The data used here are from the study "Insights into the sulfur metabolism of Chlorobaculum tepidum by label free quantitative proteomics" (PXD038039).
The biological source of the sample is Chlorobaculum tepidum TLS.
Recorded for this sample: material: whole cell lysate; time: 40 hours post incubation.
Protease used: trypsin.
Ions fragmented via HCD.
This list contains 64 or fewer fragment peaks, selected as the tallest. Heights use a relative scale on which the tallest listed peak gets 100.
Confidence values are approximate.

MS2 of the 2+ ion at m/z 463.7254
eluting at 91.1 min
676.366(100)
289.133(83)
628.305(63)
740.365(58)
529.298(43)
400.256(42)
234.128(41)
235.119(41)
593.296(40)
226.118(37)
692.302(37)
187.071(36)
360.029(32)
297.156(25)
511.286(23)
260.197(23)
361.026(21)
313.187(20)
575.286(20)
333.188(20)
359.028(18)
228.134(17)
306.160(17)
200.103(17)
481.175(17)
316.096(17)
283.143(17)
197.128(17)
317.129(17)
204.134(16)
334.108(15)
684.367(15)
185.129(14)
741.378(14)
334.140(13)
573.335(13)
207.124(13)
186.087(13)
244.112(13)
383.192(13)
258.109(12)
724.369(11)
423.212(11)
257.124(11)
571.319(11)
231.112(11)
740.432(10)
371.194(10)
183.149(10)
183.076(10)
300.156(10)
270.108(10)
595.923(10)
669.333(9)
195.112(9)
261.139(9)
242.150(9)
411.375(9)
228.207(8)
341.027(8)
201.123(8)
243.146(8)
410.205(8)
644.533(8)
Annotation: 260.197 is y2 +LK, 593.296 is y5 +EGM[+15.9949], 297.156 is y5++, 740.365 is y6 +F, 400.256 is y4-CH4SO, 529.298 is y5-CH4SO, 575.286 is y5-H2O, 676.366 is y6-CH4SO, 306.160 is a2
Assignment: WFEGM[+15.9949]LK
Confidence: 90%
Modifications: oxidation on M5 | Mass error: -0.6 ppm | Cleavages seen: 3 of 6 | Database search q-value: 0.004 | Protein match: magnesium chelatase (bchH-3, H2VFJ9) | Protein positions: 1166-1172 | Observed mass: 925.436 Da | Order not shown by the fragments: E3-M5, L6-K7